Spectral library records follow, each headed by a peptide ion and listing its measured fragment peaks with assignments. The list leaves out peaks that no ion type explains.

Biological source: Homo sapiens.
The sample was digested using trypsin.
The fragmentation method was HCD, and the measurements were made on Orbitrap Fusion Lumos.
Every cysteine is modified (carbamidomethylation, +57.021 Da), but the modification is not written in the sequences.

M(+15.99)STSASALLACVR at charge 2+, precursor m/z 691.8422
133.043 4 imm. C(cam)
157.133 5 int(AL-CO)
159.076 5 int(SA)
171.076 36 b2-CH4SO
175.119 28 y1
185.128 5 int(AL)
189.086 8 int(ST)
207.079 37 a2
217.064 24 b2-H2O
235.074 100 b2
274.186 4 y2
318.111 17 b3-H2O
336.122 5 b3
405.141 12 b4-H2O
434.217 16 y3
505.254 42 y4
618.338 44 y5
731.423 44 y6
802.457 32 y7
889.489 76 y8
960.527 40 y9
1047.557 55 y10
1148.610 29 y11
1235.629 6 y12
Match probability: 99%

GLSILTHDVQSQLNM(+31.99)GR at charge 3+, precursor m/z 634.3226
101.071 20 imm. Q
104.053 3 imm. M
110.072 18 imm. H
143.118 100 a2
158.093 3 y1-NH3
171.113 32 b2
173.128 21 int(LS-CO)
175.119 4 y1
198.088 3 y3++
201.123 11 int(LS)
215.113 2 y2-NH3
216.097 4 int(QS)
232.139 6 y2
239.114 9 int(TH)
240.134 8 b3-H2O
253.093 7 int(HD)
258.144 15 b3
353.218 8 b4-H2O
354.139 9 int(THD)
395.170 4 y3
467.223 2 int(LTHD)
509.214 28 y4
622.296 28 y5
658.798 4 y11++
709.317 3 y12++
733.320 3 y6-NH3
750.359 9 y6
837.385 27 y7
936.507 3 b9
965.443 9 y8
1064.524 3 y9
1179.529 7 y10
1180.533 7 y10 13C
Match probability: 90%